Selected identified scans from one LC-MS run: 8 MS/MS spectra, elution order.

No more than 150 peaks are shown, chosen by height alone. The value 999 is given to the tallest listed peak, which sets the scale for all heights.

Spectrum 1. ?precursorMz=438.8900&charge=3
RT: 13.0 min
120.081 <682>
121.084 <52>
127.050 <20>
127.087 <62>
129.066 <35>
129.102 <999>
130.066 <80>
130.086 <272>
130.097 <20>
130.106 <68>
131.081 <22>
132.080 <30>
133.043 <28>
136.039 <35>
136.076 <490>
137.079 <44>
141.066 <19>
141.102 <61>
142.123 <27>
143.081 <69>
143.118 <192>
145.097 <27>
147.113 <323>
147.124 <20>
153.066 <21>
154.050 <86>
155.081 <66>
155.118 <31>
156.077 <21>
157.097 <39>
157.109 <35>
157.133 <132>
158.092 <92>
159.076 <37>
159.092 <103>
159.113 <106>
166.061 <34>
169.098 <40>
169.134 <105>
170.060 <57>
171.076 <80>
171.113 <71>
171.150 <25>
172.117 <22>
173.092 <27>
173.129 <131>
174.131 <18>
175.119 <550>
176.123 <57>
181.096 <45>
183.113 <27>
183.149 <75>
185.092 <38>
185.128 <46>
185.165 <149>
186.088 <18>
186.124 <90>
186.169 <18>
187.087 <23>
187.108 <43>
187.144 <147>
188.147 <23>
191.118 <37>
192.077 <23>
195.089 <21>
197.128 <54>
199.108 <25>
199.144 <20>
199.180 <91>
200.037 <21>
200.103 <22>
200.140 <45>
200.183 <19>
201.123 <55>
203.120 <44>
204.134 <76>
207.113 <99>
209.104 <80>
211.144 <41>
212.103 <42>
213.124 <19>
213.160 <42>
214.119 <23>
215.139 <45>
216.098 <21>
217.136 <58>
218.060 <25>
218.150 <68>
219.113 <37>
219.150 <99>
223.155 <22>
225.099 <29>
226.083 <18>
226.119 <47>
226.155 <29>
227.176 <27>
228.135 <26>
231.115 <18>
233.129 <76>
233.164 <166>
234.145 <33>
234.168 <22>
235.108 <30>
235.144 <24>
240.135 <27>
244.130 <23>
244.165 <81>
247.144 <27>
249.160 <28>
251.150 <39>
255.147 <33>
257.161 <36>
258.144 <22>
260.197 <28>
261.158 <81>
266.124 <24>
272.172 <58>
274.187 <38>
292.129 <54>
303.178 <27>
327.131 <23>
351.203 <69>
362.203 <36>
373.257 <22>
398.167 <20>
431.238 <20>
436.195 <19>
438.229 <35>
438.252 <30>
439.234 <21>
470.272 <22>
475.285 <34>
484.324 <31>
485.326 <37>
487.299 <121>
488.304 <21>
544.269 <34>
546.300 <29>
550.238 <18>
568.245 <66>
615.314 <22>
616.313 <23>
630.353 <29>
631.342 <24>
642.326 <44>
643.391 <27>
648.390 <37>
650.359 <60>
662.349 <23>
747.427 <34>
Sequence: AHGSTNPYNVVR
Probability: 0.98
Chemical formula: C56H87N19O18 | Error: +0.4 ppm
Interpreted peaks: 175.12 = y1+, 274.19 = y2+, 373.26 = y3+, 487.30 = y4+, 650.36 = y5+, 747.43 = y6+, 431.24 = y7++, 209.10 = b2+, 266.12 = b3+, 568.25 = b6+, 157.11 = y1-H2O+, 158.09 = y1-NH3+, 257.16 = y2-NH3+, 470.27 = y4-NH3+, 436.20 = b5-H2O+, 550.24 = b6-H2O+, 136.08 = imm(Y), 137.08 = imm(Y) isotope, 176.12 = y1+ isotope, 488.30 = y4+ isotope

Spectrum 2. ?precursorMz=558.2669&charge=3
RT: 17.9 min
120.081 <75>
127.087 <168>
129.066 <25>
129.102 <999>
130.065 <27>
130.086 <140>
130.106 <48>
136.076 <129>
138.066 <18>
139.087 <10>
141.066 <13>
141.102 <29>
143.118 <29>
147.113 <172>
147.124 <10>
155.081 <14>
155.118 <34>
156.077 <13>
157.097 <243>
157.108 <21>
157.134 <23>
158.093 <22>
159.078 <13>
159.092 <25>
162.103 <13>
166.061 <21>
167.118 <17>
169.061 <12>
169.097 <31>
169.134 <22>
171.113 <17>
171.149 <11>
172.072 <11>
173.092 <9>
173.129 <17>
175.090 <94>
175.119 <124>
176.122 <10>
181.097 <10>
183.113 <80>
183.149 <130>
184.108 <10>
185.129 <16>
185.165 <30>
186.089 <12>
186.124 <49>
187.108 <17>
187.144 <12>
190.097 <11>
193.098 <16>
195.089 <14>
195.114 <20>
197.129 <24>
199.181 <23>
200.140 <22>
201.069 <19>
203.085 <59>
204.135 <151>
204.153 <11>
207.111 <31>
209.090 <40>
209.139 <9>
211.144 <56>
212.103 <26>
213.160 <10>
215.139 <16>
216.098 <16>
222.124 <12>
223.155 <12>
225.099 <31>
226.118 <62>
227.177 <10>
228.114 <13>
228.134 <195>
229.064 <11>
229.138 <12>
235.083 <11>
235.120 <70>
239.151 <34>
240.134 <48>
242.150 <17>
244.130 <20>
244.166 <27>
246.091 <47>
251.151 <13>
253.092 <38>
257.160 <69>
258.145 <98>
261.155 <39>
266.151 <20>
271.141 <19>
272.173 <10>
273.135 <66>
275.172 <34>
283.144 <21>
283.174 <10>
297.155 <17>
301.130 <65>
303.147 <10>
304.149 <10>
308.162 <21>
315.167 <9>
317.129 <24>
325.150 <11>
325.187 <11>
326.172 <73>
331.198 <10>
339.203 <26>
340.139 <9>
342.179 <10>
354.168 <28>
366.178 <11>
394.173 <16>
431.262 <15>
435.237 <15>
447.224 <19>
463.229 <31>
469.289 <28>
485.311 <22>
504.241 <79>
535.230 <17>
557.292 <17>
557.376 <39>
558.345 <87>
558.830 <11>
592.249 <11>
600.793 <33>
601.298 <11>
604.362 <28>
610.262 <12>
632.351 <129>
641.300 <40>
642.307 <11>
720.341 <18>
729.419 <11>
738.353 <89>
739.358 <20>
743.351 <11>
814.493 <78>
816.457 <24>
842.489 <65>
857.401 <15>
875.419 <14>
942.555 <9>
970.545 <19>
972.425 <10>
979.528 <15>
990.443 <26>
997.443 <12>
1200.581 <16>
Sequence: GVAMNPIDHPHGGGEGK
Probability: 0.99
Chemical formula: C70H109N23O23S | Error: +0.1 ppm
Interpreted peaks: 147.11 = y1+, 204.14 = y2+, 447.22 = y5+, 504.24 = y6+, 641.30 = y7+, 738.35 = y8+, 875.42 = y9+, 990.44 = y10+, 1200.58 = y12+, 600.79 = y12++, 157.10 = b2+, 228.13 = b3+, 130.09 = y1-NH3+, 186.12 = y2-H2O+, 187.11 = y2-NH3+, 315.17 = y3-H2O+, 720.34 = y8-H2O+, 857.40 = y9-H2O+, 972.43 = y10-H2O+, 139.09 = b2-H2O+, 129.10 = a2+, 200.14 = a3+, 143.12 = internal-VA-CO, 171.11 = internal-VA, 172.07 = internal-GGG, 175.09 = internal-AM-CO, 183.15 = internal-PI-CO, 184.11 = internal-NP-CO, 195.09 = internal-HG, 203.09 = internal-AM, 211.14 = internal-PI, 212.10 = internal-NP, 225.10 = internal-DH-CO, 235.12 = internal-HP, 246.09 = internal-MN, 253.09 = internal-DH, 317.13 = internal-AMN, 325.19 = internal-NPI, 326.17 = internal-PID, 366.18 = internal-IDH, 463.23 = internal-PIDH, 535.23 = internal-PHGGGE, 130.11 = a2+ isotope, 229.14 = b3+ isotope, 601.30 = y12++ isotope, 642.31 = y7+ isotope, 739.36 = y8+ isotope

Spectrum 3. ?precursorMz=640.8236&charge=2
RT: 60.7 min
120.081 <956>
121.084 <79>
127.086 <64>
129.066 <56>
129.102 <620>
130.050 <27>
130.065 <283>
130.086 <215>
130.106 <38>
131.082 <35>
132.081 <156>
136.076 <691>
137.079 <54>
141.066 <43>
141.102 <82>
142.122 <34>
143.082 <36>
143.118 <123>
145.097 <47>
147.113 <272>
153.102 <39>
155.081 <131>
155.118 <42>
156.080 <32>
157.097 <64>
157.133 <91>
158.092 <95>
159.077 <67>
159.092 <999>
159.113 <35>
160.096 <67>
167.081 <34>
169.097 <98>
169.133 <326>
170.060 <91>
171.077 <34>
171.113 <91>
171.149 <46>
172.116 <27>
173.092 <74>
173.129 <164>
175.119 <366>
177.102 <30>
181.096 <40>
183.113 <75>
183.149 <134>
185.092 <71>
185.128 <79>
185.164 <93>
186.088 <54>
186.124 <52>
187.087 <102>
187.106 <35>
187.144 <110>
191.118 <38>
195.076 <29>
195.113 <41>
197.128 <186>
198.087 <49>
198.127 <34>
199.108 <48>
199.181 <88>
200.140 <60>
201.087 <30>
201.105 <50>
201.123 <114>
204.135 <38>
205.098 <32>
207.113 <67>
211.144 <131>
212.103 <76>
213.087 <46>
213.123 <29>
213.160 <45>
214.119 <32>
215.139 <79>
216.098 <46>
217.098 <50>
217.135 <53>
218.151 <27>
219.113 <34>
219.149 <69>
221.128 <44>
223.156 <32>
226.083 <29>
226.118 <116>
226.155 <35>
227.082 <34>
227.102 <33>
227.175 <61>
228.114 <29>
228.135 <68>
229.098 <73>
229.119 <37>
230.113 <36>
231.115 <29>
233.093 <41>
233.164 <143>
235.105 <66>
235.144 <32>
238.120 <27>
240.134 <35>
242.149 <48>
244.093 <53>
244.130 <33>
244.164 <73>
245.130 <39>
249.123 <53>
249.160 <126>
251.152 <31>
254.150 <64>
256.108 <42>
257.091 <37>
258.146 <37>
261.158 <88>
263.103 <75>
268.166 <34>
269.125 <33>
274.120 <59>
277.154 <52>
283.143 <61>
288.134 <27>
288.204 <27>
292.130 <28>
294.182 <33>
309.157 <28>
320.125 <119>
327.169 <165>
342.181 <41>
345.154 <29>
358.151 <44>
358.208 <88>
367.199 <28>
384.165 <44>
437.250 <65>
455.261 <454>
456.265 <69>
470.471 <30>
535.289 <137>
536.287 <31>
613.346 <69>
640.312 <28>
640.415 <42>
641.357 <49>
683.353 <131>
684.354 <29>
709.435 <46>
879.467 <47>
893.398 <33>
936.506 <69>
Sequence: GTWGPVPMPPNK
Probability: 0.90
Chemical formula: C59H89N15O15S | Error: -4.4 ppm
Interpreted peaks: 147.11 = y1+, 261.16 = y2+, 358.21 = y3+, 455.26 = y4+, 683.35 = y6+, 342.18 = y6++, 879.47 = y8+, 936.51 = y9+, 159.08 = b2+, 345.15 = b3+, 129.10 = y1-H2O+, 130.09 = y1-NH3+, 244.13 = y2-NH3+, 437.25 = y4-H2O+, 141.07 = b2-H2O+, 384.17 = b4-H2O+, 131.08 = a2+, 254.15 = internal-GPV, 294.18 = internal-PVP, 309.16 = internal-PPN, 159.09 = imm(W), 160.10 = imm(W) isotope, 456.27 = y4+ isotope, 684.35 = y6+ isotope

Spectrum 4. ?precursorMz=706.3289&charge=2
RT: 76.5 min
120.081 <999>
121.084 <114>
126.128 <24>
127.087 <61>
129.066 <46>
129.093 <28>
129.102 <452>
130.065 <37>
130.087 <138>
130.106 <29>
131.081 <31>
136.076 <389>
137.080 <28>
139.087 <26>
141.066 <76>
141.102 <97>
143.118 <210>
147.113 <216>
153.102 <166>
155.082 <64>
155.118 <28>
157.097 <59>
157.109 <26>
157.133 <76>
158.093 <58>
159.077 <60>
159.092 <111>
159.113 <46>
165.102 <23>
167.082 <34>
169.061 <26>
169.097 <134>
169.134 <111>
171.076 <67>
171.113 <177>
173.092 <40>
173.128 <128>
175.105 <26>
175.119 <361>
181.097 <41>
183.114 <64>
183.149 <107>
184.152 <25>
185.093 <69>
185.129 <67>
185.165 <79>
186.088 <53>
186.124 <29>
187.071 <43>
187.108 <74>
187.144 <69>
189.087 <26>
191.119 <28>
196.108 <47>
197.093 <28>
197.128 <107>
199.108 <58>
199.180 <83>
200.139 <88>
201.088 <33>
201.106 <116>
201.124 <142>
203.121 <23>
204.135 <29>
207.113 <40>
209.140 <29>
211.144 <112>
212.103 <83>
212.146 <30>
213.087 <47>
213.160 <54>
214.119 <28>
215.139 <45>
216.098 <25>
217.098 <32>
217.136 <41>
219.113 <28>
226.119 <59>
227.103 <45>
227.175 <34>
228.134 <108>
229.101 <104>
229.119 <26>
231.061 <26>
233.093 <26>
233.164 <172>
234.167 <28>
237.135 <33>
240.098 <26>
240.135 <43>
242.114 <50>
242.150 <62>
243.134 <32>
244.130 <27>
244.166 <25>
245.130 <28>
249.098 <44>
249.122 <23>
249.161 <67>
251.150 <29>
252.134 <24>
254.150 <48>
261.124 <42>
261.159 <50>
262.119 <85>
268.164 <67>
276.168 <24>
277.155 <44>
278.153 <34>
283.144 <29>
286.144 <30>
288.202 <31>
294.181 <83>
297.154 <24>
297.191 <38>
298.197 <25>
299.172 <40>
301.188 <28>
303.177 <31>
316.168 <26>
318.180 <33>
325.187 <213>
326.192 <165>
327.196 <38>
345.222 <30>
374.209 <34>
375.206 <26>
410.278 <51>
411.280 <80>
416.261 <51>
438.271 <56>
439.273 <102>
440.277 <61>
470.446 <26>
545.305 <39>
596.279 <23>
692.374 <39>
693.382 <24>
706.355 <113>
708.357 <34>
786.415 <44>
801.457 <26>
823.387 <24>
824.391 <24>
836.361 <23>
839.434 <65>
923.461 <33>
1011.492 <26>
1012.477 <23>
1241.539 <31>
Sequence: VADDGDFFELQR
Probability: 0.99
Chemical formula: C62H90N16O22 | Error: +1.2 ppm
Interpreted peaks: 175.12 = y1+, 303.18 = y2+, 416.26 = y3+, 545.31 = y4+, 692.37 = y5+, 839.43 = y6+, 1011.49 = y8+, 1241.54 = y10+, 171.11 = b2+, 286.14 = b3+, 157.11 = y1-H2O+, 158.09 = y1-NH3+, 153.10 = b2-H2O+, 143.12 = a2+, 120.08 = imm(F), 121.08 = imm(F) isotope, 693.38 = y5+ isotope

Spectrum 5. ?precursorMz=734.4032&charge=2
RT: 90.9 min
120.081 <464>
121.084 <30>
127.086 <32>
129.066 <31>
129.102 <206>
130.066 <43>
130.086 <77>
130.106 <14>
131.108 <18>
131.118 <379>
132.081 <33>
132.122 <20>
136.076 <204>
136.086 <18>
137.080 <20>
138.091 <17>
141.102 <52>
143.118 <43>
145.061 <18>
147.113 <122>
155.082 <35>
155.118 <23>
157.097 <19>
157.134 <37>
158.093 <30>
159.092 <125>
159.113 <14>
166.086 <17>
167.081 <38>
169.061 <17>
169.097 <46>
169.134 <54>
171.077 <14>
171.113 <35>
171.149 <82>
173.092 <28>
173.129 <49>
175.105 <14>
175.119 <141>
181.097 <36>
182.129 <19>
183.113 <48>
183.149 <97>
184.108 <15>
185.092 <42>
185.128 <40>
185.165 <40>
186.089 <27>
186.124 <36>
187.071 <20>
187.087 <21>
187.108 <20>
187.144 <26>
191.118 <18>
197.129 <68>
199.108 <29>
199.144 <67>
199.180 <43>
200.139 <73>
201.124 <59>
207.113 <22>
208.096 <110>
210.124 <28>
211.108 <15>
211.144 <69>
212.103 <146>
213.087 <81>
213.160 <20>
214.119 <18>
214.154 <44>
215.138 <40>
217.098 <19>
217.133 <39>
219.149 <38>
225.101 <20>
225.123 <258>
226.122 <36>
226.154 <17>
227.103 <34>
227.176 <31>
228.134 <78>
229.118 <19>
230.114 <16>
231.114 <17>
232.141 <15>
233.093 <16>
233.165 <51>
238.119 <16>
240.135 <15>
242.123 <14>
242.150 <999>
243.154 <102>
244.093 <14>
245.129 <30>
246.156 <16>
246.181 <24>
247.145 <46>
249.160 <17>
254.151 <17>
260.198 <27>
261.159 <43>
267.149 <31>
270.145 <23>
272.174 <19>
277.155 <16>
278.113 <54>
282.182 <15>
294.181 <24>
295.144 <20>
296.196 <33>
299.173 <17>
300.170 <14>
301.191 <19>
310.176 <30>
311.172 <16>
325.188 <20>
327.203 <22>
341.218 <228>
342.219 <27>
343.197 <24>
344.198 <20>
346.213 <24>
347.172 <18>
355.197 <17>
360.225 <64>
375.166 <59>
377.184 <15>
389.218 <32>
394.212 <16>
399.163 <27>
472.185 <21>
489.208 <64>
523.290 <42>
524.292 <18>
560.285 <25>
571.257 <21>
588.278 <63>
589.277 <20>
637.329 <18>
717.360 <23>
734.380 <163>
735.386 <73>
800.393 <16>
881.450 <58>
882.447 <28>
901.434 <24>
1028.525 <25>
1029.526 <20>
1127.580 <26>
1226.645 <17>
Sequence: LQVVFFPNYNVK
Probability: 0.99
Chemical formula: C72H106N16O17 | Error: -0.2 ppm
Interpreted peaks: 147.11 = y1+, 246.18 = y2+, 360.23 = y3+, 523.29 = y4+, 637.33 = y5+, 881.45 = y7+, 1028.53 = y8+, 1127.58 = y9+, 1226.65 = y10+, 242.15 = b2+, 341.22 = b3+, 129.10 = y1-H2O+, 130.09 = y1-NH3+, 343.20 = y3-NH3+, 717.36 = y6-NH3+, 225.12 = b2-NH3+, 214.15 = a2+, 327.20 = internal-QVV, 346.21 = internal-VVF, 375.17 = internal-PNY, 377.18 = internal-YNV, 394.21 = internal-VFF, 489.21 = internal-PNYN, 588.28 = internal-PNYNV, 120.08 = imm(F), 136.08 = imm(Y), 121.08 = imm(F) isotope, 130.11 = y1-H2O+ isotope, 137.08 = imm(Y) isotope, 243.15 = b2+ isotope, 342.22 = b3+ isotope, 524.29 = y4+ isotope, 589.28 = internal-PNYNV isotope, 882.45 = y7+ isotope, 1029.53 = y8+ isotope

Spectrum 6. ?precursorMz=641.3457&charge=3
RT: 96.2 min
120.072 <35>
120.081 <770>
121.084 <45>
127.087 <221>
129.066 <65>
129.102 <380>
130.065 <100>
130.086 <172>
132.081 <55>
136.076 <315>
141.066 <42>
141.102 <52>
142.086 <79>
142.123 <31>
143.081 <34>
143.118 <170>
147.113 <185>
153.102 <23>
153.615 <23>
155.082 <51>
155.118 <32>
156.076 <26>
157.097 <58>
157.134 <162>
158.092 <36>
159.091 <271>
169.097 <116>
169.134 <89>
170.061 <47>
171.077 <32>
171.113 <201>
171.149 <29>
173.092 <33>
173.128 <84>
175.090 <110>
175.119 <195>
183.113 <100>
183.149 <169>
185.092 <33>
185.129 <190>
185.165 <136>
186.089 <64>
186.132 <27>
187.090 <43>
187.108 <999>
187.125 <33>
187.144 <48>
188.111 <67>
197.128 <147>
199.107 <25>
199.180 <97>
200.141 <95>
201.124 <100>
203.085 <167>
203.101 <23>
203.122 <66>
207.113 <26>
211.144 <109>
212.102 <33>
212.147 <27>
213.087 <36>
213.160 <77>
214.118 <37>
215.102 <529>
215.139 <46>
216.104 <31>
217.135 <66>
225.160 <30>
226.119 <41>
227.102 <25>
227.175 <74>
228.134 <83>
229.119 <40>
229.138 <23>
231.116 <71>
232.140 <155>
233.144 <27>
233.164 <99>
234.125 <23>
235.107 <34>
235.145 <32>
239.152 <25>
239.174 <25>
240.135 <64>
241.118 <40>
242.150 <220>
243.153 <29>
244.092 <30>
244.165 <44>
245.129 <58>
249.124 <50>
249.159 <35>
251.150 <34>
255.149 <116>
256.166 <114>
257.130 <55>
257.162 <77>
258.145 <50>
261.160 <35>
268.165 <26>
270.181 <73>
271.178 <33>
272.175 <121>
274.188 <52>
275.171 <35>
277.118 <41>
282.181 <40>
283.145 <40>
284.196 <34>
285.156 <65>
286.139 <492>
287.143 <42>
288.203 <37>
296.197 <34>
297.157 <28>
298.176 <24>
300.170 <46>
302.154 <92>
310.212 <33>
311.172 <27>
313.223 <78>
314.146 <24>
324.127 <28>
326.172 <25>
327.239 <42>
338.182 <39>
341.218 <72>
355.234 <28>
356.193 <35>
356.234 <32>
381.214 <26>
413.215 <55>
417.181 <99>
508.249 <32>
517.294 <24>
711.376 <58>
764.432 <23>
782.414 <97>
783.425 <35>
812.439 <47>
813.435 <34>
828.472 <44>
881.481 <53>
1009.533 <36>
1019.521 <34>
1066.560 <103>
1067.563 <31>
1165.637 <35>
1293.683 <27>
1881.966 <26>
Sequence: DVAMVLGAVGGAVAGHEIQK
Probability: 0.99
Chemical formula: C83H140N24O26S | Error: +3.2 ppm
Interpreted peaks: 147.11 = y1+, 275.17 = y2+, 517.29 = y4+, 711.38 = y6+, 356.19 = y6++, 782.41 = y7+, 881.48 = y8+, 1009.53 = y10+, 1066.56 = y11+, 1165.64 = y12+, 1293.68 = y14+, 215.10 = b2+, 286.14 = b3+, 417.18 = b4+, 129.10 = y1-H2O+, 130.09 = y1-NH3+, 257.16 = y2-H2O+, 187.11 = a2+, 258.15 = a3+, 186.09 = internal-GGA, 214.12 = internal-VGG, 228.13 = internal-GAV, 242.15 = internal-LGA, 270.18 = internal-VLG, 285.16 = internal-GAVG, 302.15 = internal-VAM, 324.13 = internal-GHE, 341.22 = internal-VLGA, 508.25 = internal-HEIQ, 188.11 = a2+ isotope, 216.10 = b2+ isotope, 229.14 = internal-GAV isotope, 243.15 = internal-LGA isotope, 287.14 = b3+ isotope, 1067.56 = y11+ isotope

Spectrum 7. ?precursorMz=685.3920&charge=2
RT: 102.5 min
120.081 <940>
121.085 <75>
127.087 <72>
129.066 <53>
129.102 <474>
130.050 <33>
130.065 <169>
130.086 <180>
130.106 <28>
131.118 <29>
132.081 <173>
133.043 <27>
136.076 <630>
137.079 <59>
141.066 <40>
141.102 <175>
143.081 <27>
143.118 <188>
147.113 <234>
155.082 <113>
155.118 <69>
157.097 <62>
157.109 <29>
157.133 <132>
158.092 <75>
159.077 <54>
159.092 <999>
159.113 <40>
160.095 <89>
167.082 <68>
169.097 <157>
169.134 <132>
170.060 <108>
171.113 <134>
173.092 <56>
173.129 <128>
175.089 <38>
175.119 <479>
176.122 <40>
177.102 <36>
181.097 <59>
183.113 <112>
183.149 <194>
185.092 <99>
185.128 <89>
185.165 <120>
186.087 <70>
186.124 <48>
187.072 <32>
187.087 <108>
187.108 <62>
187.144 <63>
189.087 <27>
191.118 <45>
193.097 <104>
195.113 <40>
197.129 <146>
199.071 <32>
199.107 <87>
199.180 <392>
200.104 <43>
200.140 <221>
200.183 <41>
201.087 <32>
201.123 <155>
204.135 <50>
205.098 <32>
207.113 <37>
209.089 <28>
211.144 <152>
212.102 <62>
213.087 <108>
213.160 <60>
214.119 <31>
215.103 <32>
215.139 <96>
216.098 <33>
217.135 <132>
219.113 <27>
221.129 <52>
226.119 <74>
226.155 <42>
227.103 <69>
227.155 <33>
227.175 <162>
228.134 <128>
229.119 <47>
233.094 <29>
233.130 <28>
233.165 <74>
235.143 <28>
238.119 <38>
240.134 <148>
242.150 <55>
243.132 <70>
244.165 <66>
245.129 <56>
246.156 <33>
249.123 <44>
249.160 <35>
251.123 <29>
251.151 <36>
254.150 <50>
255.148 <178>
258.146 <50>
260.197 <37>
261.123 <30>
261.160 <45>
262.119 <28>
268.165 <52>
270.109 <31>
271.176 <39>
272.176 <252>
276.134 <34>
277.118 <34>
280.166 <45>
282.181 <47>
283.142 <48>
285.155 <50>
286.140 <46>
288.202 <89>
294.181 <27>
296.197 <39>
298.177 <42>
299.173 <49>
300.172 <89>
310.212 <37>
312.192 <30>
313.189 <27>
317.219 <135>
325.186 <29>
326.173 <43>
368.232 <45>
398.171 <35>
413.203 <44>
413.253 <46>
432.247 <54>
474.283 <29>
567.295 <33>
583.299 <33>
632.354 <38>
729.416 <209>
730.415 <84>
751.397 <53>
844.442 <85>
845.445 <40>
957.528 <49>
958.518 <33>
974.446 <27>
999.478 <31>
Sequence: LLWIDPTVDGLK
Probability: 0.98
Chemical formula: C65H104N14O18 | Error: +3.0 ppm
Interpreted peaks: 147.11 = y1+, 260.20 = y2+, 317.22 = y3+, 432.25 = y4+, 632.35 = y6+, 729.42 = y7+, 844.44 = y8+, 957.53 = y9+, 227.18 = b2+, 413.25 = b3+, 129.10 = y1-H2O+, 130.09 = y1-NH3+, 199.18 = a2+, 280.17 = internal-PTV-H2O, 286.14 = internal-DGL, 298.18 = internal-PTV, 326.17 = internal-IDP, 413.20 = internal-DPTV, 159.09 = imm(W), 160.10 = imm(W) isotope, 200.18 = a2+ isotope, 730.42 = y7+ isotope, 845.45 = y8+ isotope

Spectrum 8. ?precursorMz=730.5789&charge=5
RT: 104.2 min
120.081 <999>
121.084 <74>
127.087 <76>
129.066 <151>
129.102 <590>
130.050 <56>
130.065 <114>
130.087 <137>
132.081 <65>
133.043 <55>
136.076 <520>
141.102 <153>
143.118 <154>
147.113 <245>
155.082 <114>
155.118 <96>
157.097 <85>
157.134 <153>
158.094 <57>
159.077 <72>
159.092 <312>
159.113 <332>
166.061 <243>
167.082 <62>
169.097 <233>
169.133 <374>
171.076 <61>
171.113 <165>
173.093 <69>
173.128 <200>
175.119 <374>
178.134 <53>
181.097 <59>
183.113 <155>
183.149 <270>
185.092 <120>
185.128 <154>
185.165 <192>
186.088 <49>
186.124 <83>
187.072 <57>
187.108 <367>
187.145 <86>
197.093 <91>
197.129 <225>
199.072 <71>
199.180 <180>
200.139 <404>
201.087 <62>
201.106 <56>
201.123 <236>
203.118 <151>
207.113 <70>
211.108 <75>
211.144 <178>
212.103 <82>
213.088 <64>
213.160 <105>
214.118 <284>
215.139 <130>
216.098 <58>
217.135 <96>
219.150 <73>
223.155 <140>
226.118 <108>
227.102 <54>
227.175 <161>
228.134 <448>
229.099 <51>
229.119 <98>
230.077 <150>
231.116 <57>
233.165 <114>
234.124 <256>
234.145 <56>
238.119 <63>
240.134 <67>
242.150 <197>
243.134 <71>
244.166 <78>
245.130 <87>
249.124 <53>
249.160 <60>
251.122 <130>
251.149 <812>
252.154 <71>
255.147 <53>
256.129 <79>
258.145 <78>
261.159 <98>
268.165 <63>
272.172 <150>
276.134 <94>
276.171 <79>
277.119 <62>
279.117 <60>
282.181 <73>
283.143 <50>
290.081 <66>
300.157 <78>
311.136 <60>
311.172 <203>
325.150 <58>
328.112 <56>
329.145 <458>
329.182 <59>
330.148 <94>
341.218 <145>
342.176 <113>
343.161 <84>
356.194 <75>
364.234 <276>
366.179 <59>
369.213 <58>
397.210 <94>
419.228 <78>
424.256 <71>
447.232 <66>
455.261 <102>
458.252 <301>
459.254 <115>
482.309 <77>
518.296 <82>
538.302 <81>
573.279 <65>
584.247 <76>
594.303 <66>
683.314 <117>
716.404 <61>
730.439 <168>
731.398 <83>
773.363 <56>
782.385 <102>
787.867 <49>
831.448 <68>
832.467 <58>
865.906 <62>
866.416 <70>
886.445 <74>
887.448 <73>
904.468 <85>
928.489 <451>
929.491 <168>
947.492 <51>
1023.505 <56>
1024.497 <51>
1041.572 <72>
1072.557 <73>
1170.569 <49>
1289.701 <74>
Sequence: IHLSSMDYNHGFSLQPVNINIQVIPGYEHVVK
Probability: 0.90
Chemical formula: C166H254N44O47S | Error: +0.6 ppm
Interpreted peaks: 147.11 = y1+, 173.13 = y3++, 482.31 = y4+, 928.49 = y8+, 1041.57 = y9+, 251.15 = b2+, 364.23 = b3+, 538.30 = b5+, 865.91 = b15++, 129.10 = y1-H2O+, 130.09 = y1-NH3+, 223.16 = a2+, 268.17 = internal-IPG, 311.17 = internal-PVN, 329.18 = internal-SLQ, 341.22 = internal-INI, 342.18 = internal-NIN, 356.19 = internal-NIQ, 366.18 = internal-EHV, 424.26 = internal-PVNI, 455.26 = internal-NINI, 584.25 = internal-PGYEH, 683.31 = internal-PGYEHV, 120.08 = imm(F), 136.08 = imm(Y), 121.08 = imm(F) isotope, 252.15 = b2+ isotope, 866.42 = b15++ isotope, 929.49 = y8+ isotope

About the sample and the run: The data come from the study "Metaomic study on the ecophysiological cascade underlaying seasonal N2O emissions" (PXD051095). Sample conditions: organism: wastewater treatment plant microbial community; extract: total protein, tryptic peptides. Enzyme used for proteolysis: trypsin. Acquired on Q Exactive Plus with HCD.